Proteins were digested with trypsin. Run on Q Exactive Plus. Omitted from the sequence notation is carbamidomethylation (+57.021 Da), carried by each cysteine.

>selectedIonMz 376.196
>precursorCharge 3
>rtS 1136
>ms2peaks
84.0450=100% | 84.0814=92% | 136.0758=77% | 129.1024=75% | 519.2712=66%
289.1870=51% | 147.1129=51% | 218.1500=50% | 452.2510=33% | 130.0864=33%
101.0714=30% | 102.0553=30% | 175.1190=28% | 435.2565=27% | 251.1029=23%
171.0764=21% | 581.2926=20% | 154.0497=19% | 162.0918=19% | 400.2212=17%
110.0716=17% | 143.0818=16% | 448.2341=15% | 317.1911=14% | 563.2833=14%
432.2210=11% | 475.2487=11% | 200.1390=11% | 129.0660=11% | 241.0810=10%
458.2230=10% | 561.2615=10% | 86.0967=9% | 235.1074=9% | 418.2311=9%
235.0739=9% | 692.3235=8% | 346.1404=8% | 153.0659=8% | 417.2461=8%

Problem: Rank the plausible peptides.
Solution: {"KTSTQEYAAK": "99%"}

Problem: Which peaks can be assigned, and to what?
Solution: 147.1129 (y1 +K), 218.1500 (y2 +A), 289.1870 (y3 +A), 452.2510 (y4 +Y), 581.2926 (y5 +E), 418.2311 (b4), 129.1024 (y1-H2O), 130.0864 (y1-NH3), 200.1390 (y2-H2O), 563.2833 (y5-H2O), 692.3235 (y6-NH3), 400.2212 (b4-H2O), 84.0450 (immonium E-H2O), 84.0814 (immonium K-NH3), 101.0714 (immonium Q), 102.0553 (immonium E), 136.0758 (immonium Y)

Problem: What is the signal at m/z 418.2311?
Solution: The ion b4 gives the peak at m/z 418.2311; it corresponds to the first 4 residues (KTST), charge 1+.

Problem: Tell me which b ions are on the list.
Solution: b4.

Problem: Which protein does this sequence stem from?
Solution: Calcium/calmodulin-dependent protein kinase type II subunit gamma (Camk2g, Q923T9), residues 34 to 43.

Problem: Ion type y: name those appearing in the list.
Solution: y1, y2, y3, y4 and y5.